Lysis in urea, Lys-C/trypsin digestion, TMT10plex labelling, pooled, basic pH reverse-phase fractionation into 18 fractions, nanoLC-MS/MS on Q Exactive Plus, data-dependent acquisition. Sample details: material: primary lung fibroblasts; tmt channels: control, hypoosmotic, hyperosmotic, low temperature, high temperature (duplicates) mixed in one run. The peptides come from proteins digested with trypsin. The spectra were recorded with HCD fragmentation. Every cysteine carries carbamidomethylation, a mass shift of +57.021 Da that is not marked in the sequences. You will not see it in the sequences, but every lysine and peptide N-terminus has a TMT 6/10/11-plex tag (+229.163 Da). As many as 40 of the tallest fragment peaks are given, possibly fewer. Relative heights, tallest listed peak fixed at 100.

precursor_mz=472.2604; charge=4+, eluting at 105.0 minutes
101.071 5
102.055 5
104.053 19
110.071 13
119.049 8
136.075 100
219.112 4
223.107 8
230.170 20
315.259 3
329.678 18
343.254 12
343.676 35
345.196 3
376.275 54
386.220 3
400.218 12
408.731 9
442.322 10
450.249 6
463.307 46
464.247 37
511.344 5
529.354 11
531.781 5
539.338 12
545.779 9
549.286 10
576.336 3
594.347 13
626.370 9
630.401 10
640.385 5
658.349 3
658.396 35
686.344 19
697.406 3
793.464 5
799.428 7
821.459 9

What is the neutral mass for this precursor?
Take the m/z, subtract 1.00728, multiply what remains by 4, and you get 1885.012 Da.

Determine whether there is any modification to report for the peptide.
No, none.

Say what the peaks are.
{"y1 +K": 376.275, "y2 +Y": 539.338, "y3 +S": 626.370, "y4 +A": 697.406, "b1 +D": 345.196, "b3 +FG": 549.286, "b4 +H": 686.344, "b4++": 343.676, "b5 +I": 799.428, "b5++": 400.218, "b6++ +Q": 464.247, "b7++ +Y": 545.779, "a4": 658.349, "Imm-Q": 101.071, "Imm-H": 110.071, "Imm-Y": 136.075, "whole tag": 230.170}

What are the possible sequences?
{"DFGHIQYVASYK": "99%"}

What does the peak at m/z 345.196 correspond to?
The m/z 345.196 peak is b1, meaning the first residue (D), charge 1+.

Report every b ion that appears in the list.
b1, b3, b4, b5, b6 and b7.